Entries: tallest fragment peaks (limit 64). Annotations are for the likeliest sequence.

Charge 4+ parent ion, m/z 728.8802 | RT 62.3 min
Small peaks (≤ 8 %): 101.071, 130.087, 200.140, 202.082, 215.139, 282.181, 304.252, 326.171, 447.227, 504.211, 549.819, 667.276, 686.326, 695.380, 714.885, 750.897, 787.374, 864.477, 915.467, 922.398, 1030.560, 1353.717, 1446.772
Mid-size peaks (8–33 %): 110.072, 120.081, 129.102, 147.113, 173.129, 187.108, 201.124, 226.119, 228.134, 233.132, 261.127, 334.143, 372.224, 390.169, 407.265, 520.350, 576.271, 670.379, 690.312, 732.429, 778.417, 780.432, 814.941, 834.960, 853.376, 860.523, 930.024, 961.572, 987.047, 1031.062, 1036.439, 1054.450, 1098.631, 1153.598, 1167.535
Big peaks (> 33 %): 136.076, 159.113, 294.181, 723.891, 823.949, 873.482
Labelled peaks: Q immonium 101.071, H immonium 110.072, F immonium 120.081, y1-H2O 129.102, y1-NH3 130.087, Y immonium 136.076, y1 147.113, a2 159.113, SL-CO internal 173.129, b2 187.108, NL-CO internal 200.140, SL internal 201.124, SN internal 202.082, NL internal 228.134, M[+15.9949]L-CO internal 233.132, M[+15.9949]L internal 261.127, y2 294.181, PDI internal 326.171, b3 334.143, M[+15.9949]LE internal 390.169, y3 407.265, b4 447.227, M[+15.9949]LEN internal 504.211, y4 520.350, y9 2+ 549.819, b5 576.271, b6 690.312, y11 2+ 695.380, y12-H2O 2+ 714.885, y12 2+ 723.891, y6 732.429, y13 2+ 780.432, y14-H2O 2+ 814.941, y14 2+ 823.949, b7 853.376, y7 860.523, y15-H2O 2+ 864.477, y15 2+ 873.482, b8-H2O 922.398, y16 2+ 930.024, y8 961.572, y17 2+ 987.047, y18 2+ 1030.560, y18 2+ iso1 1031.062, b9-H2O 1036.439, b9 1054.450, y9 1098.631, b10 1167.535, y12 1446.772
Leading candidate: SVM[+15.9949]LENYSNLVSLGYQHTKPDIIFK
ID confidence: firm
Alternatives: none in contention
Calculated mass: 2911.4790 Da; Explained intensity: 88%; Bonds covered: 21 of 24; Source protein: Zinc finger protein 268 (ZNF268, Q14587); Location: 108-132; Order not fixed by the main ion series: S1-V2, Y15-Q16, P20-D21

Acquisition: Species: Homo sapiens. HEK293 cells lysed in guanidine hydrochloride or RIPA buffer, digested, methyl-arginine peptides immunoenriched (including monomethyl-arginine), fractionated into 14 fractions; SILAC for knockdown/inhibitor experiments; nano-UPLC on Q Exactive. Sample conditions: strain: HEK293; material: cells; fraction: 09. Enzyme: trypsin. Fragmentation by HCD.